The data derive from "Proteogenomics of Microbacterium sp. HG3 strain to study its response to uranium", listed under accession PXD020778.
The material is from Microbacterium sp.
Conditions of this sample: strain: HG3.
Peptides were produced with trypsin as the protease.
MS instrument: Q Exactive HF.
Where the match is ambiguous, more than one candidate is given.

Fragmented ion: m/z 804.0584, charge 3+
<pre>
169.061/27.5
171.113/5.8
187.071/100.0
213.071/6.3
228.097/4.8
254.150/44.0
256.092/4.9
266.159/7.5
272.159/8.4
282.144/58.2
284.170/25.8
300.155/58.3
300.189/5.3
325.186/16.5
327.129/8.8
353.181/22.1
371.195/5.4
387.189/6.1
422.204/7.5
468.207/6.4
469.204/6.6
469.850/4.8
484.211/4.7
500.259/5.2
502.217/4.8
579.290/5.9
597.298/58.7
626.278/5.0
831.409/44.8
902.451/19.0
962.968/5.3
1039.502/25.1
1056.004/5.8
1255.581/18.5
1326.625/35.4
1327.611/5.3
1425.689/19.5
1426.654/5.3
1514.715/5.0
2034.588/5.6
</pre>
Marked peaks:
| m/z | ion |
|---|---|
| 284.170 | y2 |
| 597.298 | y5 |
| 831.409 | y7 |
| 902.451 | y8 |
| 1039.502 | y9 |
| 1255.581 | y11 |
| 1326.625 | y12 |
| 1425.689 | y13 |
| 962.968 | y18^2 |
| 1056.004 | y20^2 |
| 187.071 | b2 |
| 300.155 | b3 |
| 371.195 | b4 |
| 266.159 | y2-18 |
| 579.290 | y5-18 |
| 169.061 | b2-18 |
| 282.144 | b3-18 |
| 353.181 | b4-18 |
| 468.207 | b5-18 |
| 626.278 | b7-18 |
| 272.159 | a3 |
| 171.113 | internal GL |
| 387.189 | internal DGTI |
Match: EGLADGTIDIVATDHAPHPSEHK
Confidence: high, 99%
Could also be: none found
Elemental formula: C103H160N30O37 | Theoretical neutral mass: 2409.1561 Da | Backbone bonds with an ion: 12 of 22 | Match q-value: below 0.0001 | Measured neutral mass: 2409.153 Da